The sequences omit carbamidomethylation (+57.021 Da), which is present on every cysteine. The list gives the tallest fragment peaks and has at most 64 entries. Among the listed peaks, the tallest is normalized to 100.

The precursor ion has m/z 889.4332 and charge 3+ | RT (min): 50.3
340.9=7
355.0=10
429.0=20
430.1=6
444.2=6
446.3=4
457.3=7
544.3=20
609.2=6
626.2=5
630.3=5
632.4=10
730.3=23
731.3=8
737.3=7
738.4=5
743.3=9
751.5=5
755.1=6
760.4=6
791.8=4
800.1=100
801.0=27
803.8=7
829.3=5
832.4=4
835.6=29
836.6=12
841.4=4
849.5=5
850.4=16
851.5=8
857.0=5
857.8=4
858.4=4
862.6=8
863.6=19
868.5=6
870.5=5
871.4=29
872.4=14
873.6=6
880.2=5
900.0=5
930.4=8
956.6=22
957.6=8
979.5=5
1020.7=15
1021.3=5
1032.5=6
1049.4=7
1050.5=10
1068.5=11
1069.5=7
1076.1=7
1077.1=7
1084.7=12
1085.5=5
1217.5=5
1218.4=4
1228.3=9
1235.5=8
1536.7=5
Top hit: EQLQQQLEAPPTQSDGHFLQESR (prob. 90%)
Molecular formula: C113H176N34O41
Intensity explained: 38%
Precursor neutral mass: 2665.278 Da
Stretches of unproven order: E1-Q4, P11-F18, L19-R23
Explained peaks: 632.4: y5, 751.5: y13++, 800.1: y14++, 835.6: y15++, 900.0: y16++, 956.6: y17++, 1020.7: y18++, 1084.7: y19++, 868.5: b7, 1068.5: b9, 609.2: b5-H2O, 850.4: b7-H2O, 979.5: b8-H2O, 1050.5: b9-H2O, 1069.5: b9 isotope

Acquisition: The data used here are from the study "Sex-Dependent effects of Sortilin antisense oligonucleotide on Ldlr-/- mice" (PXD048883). Species sampled: Mus musculus. Sample conditions: material: aortic arch; genotype: Ldlr knockout; medium: high-fat diet; time: 15 weeks of treatment; treatment: control antisense oligonucleotide (ASO-CT). The digest was prepared with trypsin. Peptides were fragmented with CID and the spectra were recorded on Orbitrap Fusion Lumos. Fragment m/z values are accurate only to about 0.5.